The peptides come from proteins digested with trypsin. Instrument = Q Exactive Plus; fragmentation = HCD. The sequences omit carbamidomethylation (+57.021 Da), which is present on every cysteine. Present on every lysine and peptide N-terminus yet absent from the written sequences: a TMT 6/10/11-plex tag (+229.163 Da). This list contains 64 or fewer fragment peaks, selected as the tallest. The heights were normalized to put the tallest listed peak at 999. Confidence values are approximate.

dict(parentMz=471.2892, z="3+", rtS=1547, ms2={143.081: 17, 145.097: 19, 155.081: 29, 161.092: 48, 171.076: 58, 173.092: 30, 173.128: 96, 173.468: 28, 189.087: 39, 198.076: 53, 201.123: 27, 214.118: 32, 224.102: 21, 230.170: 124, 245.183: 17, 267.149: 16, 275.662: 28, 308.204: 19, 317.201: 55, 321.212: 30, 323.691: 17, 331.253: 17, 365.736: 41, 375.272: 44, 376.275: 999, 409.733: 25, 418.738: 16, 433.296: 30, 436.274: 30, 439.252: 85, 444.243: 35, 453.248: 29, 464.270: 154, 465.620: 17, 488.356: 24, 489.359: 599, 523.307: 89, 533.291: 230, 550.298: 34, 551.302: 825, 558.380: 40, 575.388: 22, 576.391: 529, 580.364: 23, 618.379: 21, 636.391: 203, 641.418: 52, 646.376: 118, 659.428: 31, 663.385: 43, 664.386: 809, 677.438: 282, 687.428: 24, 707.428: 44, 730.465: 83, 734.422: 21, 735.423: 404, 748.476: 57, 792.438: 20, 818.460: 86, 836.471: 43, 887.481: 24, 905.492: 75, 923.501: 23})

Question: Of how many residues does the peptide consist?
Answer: The peptide has 9 residues.

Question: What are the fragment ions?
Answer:
ion	m/z
y1	376.275
y2	489.359
y2++	245.183
y3	576.391
y4	677.438
y5	748.476
b1	317.201
b2	464.270
b3	551.302
b4	664.386
b5	735.423
b6	836.471
b7	923.501
y3-H2O	558.380
y4-H2O	659.428
y5-H2O	730.465
y5-H2O++	365.736
b3-H2O	533.291
b4-H2O	646.376
b6-H2O	818.460
b7-H2O	905.492
a2	436.274
a3	523.307
a4	636.391
a5	707.428
int(AT-CO)	145.097
int(AT-H2O)	155.081
int(TS-CO)	161.092
int(TS-H2O)	171.076
int(AT)	173.092
int(SL-CO)	173.128
int(TS)	189.087
int(SL)	201.123
tag ion	230.170

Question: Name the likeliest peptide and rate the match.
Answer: {"SFSLATSLK": "very high"}

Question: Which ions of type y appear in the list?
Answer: y1, y2, y3, y4 and y5.